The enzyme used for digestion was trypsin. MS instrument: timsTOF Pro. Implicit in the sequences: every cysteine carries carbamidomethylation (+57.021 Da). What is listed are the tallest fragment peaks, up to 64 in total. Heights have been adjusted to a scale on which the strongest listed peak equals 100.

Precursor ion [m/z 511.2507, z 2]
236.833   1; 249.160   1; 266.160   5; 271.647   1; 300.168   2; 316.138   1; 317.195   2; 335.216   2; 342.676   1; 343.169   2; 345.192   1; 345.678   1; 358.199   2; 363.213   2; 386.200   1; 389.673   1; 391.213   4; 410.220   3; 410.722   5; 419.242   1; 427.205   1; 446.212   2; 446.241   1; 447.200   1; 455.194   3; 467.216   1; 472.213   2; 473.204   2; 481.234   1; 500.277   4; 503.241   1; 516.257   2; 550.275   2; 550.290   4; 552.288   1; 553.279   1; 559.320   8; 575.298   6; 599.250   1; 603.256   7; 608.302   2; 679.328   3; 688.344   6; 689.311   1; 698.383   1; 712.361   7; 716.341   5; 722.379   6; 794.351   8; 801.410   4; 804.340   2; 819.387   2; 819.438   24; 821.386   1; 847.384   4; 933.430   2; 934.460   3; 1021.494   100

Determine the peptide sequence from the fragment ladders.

The precursor at m/z 511.2507, charge 2+, has a neutral mass of 1020.487 Da.

We read the y series from the C-terminus, starting from water plus a proton (19.018):
y ion 419.242: +400.224 = an open gap
y ion 550.290: +131.048 = M
y ion 679.328: +129.038 = E
y ion 794.351: +115.023 = D
Last y ion to whole peptide (MH+): 227.14 = a gap (could be A + R, or L/I + N, or Q + V, in either order)

Series: b; read from: N-terminus; start: a proton (1.007):
b ion 343.169: +342.162 = a gap (could be R + W, in either order)
b ion 472.213: +129.044 = E
b ion 603.256: +131.043 = M
b ion 716.341: +113.085 = L/I
b ion 847.384: +131.043 = M
Mass difference, last b ion to MH+ minus H2O: 156.10 = R

The steps fix <gap 227.14>DEMLMR, where a mass stands for residues that they leave open. Mass does not tell L from I, so L stands for either.

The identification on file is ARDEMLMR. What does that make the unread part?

Gap 227.14 -> AR (227.138)
The peptide's calculated mass is 1020.484 Da.

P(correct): 99%
Assigned peaks:
343.169: b(3)
419.242: y(3)
455.194: b(4)-NH3
467.216: y(7)-NH3^2+
472.213: b(4)
550.290: y(4)
603.256: b(5)
679.328: y(5)
688.344: a(6)
716.341: b(6)
794.351: y(6)
819.387: a(7)
847.384: b(7)
933.430: y(7)-NH3
1021.494: precursor
Apparently also in the isolation window: HKPHPDPYLEAAR (3+, m/z 510.93): b(2) 266.160, y(3) 317.195, b(3) 363.213, y(5) 559.320, y(6) 722.379, y(7) 819.438, y(8) 934.460